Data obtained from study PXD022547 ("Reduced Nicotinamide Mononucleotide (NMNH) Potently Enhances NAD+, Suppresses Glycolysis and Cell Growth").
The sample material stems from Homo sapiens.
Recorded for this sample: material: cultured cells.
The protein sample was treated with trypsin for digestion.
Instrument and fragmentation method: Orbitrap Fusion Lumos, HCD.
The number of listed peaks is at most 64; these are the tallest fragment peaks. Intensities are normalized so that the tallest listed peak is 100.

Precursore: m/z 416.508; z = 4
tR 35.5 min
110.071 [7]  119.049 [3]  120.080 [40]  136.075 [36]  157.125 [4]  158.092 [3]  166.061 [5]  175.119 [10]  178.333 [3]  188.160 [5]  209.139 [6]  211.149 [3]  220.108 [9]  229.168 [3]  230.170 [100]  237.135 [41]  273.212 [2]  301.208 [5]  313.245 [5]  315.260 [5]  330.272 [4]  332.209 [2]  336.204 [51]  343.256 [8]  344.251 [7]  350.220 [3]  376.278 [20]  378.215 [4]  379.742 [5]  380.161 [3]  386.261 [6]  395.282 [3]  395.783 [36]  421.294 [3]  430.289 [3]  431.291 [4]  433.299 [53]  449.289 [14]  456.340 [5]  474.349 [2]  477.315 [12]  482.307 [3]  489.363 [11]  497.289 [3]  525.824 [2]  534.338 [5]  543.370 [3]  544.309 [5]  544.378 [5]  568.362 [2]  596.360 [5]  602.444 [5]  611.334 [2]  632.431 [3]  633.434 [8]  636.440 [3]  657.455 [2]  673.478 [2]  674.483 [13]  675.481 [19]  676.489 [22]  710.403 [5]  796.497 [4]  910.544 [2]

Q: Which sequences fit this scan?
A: VHVIFNYK[+229.1629]GK[+229.1629]
Posterior probability: 99%
Also possible: none

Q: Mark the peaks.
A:
| m/z | ion |
|---|---|
| 110.071 | H immonium |
| 120.080 | F immonium |
| 136.075 | Y immonium |
| 209.139 | a2 |
| 230.170 | whole tag |
| 237.135 | b2 |
| 336.204 | b3 |
| 350.220 | internal-HVI |
| 376.278 | y1 |
| 395.783 | y3²⁺ |
| 421.294 | a4 |
| 433.299 | y2 |
| 449.289 | b4 |
| 477.315 | y4²⁺ |
| 497.289 | internal-HVIF |
| 525.824 | y5-NH3²⁺ |
| 534.338 | y5²⁺ |
| 568.362 | a5 |
| 596.360 | b5 |
| 710.403 | b6 |

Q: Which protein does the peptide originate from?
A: Calreticulin (CALR, P27797), residues 144 to 153.

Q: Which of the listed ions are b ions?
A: b2, b3, b4, b5 and b6.